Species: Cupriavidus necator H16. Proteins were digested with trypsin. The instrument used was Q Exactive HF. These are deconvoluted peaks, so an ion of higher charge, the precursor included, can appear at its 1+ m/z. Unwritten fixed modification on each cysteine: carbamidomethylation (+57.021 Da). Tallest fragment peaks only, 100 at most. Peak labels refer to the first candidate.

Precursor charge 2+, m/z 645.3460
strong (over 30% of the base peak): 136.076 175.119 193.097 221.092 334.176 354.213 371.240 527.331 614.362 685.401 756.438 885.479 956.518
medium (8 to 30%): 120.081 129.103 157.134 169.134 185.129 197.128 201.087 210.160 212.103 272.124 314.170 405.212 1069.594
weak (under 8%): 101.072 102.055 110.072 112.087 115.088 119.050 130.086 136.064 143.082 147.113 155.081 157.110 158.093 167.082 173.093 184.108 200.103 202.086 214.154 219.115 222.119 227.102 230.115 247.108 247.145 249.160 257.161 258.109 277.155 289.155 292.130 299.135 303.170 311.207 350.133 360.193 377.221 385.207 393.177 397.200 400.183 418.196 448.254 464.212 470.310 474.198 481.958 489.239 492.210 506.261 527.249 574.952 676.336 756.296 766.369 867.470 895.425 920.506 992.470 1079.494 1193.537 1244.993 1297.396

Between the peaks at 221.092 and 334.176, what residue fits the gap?
The step is 113.084; leucine or isoleucine (L/I) has residue mass 113.084 and matches it.

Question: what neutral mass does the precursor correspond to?
Result 1288.677 Da; calc: (m/z − 1.00728) × 2.

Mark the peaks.
102.055 Imm-E, 112.087 Imm-R-NH3, 115.088 internal-AA-CO, 136.076 Imm-Y, 143.082 internal-AA, 157.110 y(1)-H2O, 157.134 internal-LA-CO, 158.093 y(1)-NH3, 169.134 internal-VP-CO, 173.093 internal-AE-CO, 175.119 y(1), 185.129 internal-LA, 193.097 a(2), 197.128 internal-VP, 201.087 internal-AE, 212.103 internal-AAS-H2O, 221.092 b(2), 230.115 internal-AAS, 249.160 internal-YL-CO, 257.161 y(2)-NH3, 272.124 internal-AEA, 277.155 internal-YL, 314.170 internal-LAE, 334.176 b(3), 354.213 y(3)-NH3, 371.240 y(3), 377.221 a(4), 385.207 internal-LAEA, 405.212 b(4), 470.310 y(4), 527.331 y(5), 614.362 y(6), 676.336 b(7), 685.401 y(7), 756.438 y(8), 867.470 y(9)-H2O, 885.479 y(9), 956.518 y(10), 1069.594 y(11)

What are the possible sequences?
* GYLAEAASGVPVR, 99%

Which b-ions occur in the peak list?
b2, b3, b4 and b7.

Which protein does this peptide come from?
Transposase (E6A55_29680, A0AAE6DJS4), residues 72 to 84; the same sequence is also encoded elsewhere (other genes: 1).

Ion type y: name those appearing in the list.
y1, y3, y4, y5, y6, y7, y8, y9, y10 and y11.

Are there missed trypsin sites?
Zero.